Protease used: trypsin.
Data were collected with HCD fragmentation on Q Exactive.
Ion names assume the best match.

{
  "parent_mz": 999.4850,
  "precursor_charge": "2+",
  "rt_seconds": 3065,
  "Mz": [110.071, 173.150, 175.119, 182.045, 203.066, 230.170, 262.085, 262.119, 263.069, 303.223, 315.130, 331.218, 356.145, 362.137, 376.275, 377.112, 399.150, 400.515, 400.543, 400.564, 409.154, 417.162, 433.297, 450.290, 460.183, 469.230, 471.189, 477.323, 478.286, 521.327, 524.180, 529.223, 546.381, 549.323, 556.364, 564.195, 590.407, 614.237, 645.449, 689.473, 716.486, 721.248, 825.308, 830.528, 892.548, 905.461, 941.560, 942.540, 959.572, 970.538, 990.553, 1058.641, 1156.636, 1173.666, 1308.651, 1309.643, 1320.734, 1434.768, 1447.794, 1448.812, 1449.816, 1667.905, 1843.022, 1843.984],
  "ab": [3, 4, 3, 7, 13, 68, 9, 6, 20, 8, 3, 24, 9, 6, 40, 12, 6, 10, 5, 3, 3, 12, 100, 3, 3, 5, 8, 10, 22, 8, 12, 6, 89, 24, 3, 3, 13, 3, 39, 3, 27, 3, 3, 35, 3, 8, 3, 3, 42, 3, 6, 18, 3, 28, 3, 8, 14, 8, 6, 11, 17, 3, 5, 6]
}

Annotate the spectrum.
203.07 is b2 | 230.17 is intact tag | 262.09 is int M(ox)N | 262.12 is int NF | 263.07 is int DM(ox) | 315.13 is int ENA | 362.14 is int VDM(ox) | 376.28 is y1 | 377.11 is int DM(ox)N | 399.15 is b4-H2O | 409.15 is int M(ox)NF | 417.16 is b4 | 433.30 is y2 | 524.18 is int DM(ox)NF | 546.38 is y3 | 564.20 is b5 | 614.24 is b6-CH4SO | 645.45 is y4 | 716.49 is y5 | 825.31 is b7 | 830.53 is y6 | 941.56 is y7-H2O | 942.54 is y7-NH3 | 959.57 is y7 | 1058.64 is y8 | 1156.64 is y9-NH3 | 1173.67 is y9 | 1320.73 is y10 | 1434.77 is y11

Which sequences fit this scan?
SDVDM(ox)NFDVENAVLGK(tmt) (99%)

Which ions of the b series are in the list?
b2, b4, b5 and b7.

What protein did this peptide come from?
Coagulation factor XIII A chain (F13a1, O08619), residues 517 to 532.

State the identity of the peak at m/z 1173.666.
It is y9 at m/z 1173.666: the last 9 residues (DVENAVLGK), charge 1+.